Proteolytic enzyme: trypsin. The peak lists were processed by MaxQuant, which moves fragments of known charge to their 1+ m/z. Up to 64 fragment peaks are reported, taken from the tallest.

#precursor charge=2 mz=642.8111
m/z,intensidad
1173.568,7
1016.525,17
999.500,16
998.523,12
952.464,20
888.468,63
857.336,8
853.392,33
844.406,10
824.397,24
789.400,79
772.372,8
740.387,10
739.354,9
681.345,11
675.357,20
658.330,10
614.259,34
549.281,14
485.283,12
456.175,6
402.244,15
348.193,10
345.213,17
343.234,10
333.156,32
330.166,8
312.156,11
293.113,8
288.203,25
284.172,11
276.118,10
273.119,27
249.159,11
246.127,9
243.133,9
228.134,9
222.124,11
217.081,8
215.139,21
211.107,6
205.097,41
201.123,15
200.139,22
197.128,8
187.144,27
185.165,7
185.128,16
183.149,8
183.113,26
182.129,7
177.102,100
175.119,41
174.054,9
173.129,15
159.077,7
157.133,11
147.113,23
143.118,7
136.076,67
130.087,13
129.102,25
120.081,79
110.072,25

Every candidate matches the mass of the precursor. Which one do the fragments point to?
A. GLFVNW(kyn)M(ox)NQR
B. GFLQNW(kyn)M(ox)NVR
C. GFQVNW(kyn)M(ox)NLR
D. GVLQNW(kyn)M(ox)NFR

Choice C (GFQVNW(kyn)M(ox)NLR).

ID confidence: highly likely, 90%
Peak labels:
177.10  a2
789.40  y6-CH4SO
120.08  Imm-F
888.47  y7-CH4SO
175.12  y1
205.10  b2
853.39  y6
333.16  b3
288.20  y2
675.36  y5-CH4SO
952.46  y7
1016.53  y8-CH4SO
402.24  y3
549.28  y4
485.28  y4-CH4SO
739.35  y5